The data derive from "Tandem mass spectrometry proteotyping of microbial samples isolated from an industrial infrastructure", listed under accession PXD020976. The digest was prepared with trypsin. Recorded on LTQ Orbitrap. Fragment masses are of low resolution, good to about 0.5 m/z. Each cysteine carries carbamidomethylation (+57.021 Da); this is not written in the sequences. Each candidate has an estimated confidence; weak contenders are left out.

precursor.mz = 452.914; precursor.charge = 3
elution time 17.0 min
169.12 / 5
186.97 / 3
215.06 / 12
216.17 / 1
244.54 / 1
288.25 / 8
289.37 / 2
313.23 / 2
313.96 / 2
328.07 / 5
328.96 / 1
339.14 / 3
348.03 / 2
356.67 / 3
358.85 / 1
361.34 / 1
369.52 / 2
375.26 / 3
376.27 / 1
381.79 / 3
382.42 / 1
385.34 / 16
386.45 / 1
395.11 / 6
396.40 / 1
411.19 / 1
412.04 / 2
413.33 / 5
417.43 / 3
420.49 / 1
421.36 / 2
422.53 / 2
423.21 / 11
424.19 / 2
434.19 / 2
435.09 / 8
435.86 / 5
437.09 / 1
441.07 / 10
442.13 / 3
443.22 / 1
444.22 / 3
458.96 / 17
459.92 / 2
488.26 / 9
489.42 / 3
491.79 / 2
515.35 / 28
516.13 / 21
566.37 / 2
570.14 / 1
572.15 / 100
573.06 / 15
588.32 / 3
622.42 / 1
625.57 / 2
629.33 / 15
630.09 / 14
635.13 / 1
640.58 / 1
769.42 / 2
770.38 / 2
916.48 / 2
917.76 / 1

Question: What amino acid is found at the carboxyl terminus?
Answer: Arginine (R)

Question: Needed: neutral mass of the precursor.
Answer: (m/z − 1.00728) × 3 = 1355.720 Da.

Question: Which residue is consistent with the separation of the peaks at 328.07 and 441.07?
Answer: It works out to 113.00, which fits leucine or isoleucine (L/I) (residue mass 113.08).

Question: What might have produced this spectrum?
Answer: VDLIFGSHAELR
Chance of being right: 0.99

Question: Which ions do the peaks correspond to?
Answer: {"a2": 186.97, "b2": 215.06, "y2": 288.25, "y5++": 313.23, "b3": 328.07, "y6++": 356.67, "y7++": 385.34, "b4-H2O": 423.21, "b4-H2O M+1": 424.19, "b8++": 435.09, "b4": 441.07, "b4 M+1": 442.13, "y8++": 458.96, "y4": 488.26, "y4 M+1": 489.42, "y9++": 515.35, "y10++": 572.15, "b5": 588.32, "y11++": 629.33}

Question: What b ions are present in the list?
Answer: b2, b3, b4, b5 and b8.

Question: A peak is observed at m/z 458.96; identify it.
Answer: m/z 458.96 = y8++; the last 8 residues (FGSHAELR), charge 2+.